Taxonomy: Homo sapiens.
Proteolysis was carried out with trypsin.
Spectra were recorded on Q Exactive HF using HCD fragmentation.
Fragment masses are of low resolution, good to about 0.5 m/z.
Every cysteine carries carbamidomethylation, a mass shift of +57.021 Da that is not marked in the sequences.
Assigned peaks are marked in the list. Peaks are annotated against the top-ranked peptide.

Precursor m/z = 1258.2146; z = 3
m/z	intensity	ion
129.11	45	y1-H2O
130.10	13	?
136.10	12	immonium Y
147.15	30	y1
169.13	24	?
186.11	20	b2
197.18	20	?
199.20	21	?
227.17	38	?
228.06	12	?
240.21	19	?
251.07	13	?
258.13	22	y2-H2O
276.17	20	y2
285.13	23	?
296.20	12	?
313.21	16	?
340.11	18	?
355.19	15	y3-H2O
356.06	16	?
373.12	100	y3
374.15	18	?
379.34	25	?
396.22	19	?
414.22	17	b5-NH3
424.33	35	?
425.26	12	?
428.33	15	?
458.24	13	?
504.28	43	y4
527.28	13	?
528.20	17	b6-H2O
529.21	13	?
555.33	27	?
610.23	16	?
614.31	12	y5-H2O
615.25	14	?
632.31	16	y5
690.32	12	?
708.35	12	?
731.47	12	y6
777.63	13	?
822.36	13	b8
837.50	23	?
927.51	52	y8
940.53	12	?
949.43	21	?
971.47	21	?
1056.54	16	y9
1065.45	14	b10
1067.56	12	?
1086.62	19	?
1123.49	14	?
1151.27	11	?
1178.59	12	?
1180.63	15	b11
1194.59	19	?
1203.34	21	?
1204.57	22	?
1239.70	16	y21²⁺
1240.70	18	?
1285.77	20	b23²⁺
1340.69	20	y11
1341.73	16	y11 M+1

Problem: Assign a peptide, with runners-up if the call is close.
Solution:
  ANTSGDFEKDDDAYKTEDSDDIHFEPVVQMPEK (99%)